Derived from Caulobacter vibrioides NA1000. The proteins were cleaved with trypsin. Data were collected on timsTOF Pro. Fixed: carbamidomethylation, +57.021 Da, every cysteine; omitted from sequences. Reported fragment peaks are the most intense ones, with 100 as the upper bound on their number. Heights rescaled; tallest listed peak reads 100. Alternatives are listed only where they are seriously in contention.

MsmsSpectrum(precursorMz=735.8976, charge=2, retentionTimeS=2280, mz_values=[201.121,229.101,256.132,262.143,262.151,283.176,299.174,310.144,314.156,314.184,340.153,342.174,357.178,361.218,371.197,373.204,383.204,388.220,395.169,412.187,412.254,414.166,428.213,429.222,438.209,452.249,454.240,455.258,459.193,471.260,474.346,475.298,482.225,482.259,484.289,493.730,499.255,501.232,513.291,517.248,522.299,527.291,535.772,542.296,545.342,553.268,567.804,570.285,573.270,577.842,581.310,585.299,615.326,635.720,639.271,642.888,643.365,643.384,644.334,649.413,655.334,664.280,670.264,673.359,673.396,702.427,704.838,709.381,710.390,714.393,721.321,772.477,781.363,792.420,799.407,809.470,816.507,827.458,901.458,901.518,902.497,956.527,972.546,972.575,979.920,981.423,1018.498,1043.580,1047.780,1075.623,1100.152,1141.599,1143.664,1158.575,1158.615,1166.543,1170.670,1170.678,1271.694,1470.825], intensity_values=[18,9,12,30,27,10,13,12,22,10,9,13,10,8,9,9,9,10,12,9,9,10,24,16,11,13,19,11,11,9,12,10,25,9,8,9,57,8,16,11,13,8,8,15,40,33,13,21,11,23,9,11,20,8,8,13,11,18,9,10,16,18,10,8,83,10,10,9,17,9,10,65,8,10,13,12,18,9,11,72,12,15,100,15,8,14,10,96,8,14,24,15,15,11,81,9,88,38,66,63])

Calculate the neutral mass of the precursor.
In daltons, 1469.781, from (m/z − 1.00728) × 2.

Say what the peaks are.
mz,ion
262.151,y2
361.218,y3
545.342,y5
673.396,y6
772.477,y7
901.518,y8
972.546,y9
1043.580,y10
522.299,y10^2+
1158.615,y11
1271.694,y12
428.213,b4
499.255,b5
570.285,b6
513.291,y10-H2O^2+
1141.599,y11-NH3
482.225,b5-NH3
553.268,b6-NH3
781.363,b8-NH3
542.296,a6
299.174,VQA internal
357.178,QLD internal
412.254,VQAL internal

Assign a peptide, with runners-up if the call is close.
AQLDAAEVQALVSR 0.99

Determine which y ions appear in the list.
y2, y3, y5, y6, y7, y8, y9, y10, y11 and y12.

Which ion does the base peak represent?
The peak at m/z 972.546 is the ion y9, which here means the last 9 residues (AEVQALVSR), charge 1+.

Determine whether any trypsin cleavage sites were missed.
None present.